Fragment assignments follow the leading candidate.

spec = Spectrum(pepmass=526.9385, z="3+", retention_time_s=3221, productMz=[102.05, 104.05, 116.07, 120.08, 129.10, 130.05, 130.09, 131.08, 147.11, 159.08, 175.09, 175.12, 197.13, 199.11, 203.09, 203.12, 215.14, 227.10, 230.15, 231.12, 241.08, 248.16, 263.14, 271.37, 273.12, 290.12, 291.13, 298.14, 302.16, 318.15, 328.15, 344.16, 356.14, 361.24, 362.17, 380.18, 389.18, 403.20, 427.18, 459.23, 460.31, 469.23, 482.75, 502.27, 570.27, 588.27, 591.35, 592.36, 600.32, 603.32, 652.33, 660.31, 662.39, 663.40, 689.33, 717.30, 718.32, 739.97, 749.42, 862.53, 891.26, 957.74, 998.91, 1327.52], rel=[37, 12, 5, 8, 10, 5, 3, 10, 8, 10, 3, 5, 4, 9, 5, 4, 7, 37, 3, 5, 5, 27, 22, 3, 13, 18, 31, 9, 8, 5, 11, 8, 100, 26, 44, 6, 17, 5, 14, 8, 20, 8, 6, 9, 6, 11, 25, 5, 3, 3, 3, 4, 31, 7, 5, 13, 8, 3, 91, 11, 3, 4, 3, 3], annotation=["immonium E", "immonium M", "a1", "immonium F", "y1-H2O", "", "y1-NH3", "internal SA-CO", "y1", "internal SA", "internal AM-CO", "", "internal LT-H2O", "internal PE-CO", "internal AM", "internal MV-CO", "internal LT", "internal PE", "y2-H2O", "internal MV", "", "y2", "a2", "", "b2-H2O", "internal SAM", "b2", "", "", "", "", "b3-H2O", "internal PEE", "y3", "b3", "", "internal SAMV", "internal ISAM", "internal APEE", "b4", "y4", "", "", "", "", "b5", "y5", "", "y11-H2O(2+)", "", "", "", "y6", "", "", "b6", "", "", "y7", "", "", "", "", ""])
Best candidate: [+42.0106]-TFAPEEISAMVLTK (confident)
Theoretical neutral mass: 1577.8011 Da
Share of listed intensity explained: 83%
Protein: Endoplasmic reticulum chaperone BiP (HSPA5, P11021)
Residues: 139-152
Observed mass: 1577.794 Da

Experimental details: The sample is from Homo sapiens. Enzyme used for proteolysis: trypsin. The experiment used HCD for fragmentation.